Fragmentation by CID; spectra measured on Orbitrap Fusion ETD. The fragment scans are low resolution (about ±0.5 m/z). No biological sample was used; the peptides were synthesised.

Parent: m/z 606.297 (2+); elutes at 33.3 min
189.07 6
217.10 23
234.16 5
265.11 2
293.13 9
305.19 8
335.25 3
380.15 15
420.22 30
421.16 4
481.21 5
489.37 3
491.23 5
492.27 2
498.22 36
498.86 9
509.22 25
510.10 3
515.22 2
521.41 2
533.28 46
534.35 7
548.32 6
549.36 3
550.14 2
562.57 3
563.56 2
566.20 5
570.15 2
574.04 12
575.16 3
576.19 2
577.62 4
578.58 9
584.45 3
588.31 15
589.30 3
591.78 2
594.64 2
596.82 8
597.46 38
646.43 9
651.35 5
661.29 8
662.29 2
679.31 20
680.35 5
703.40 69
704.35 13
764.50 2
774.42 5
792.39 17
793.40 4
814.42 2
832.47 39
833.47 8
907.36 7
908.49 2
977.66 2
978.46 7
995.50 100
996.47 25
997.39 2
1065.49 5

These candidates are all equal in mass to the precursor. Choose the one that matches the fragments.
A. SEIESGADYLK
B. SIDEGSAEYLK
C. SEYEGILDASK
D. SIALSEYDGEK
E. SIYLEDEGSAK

Option C, SEYEGILDASK. How many b and y ions match? 6 for A, 3 for B, 19 for C, 3 for D and 5 for E.

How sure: 99%
Matched peaks:
a(2): 189.07
b(2): 217.10
y(2): 234.16
y(3): 305.19
b(3): 380.15
y(4): 420.22
y(4) isotope: 421.16
a(4): 481.21
b(4)-H2O: 491.23
b(4)-H2O isotope: 492.27
y(9)^2+: 498.22
b(4): 509.22
b(4) isotope: 510.10
y(5)-H2O: 515.22
y(5): 533.28
y(5) isotope: 534.35
b(5)-H2O: 548.32
b(5)-H2O isotope: 549.36
b(5): 566.20
precursor-H2O^2+: 597.46
y(6): 646.43
a(6): 651.35
b(6)-H2O: 661.29
b(6)-H2O isotope: 662.29
b(6): 679.31
b(6) isotope: 680.35
y(7): 703.40
y(7) isotope: 704.35
b(7)-H2O: 774.42
b(7): 792.39
b(7) isotope: 793.40
y(8)-H2O: 814.42
y(8): 832.47
y(8) isotope: 833.47
b(8): 907.36
b(8) isotope: 908.49
y(9): 995.50
y(9) isotope: 996.47
b(10): 1065.49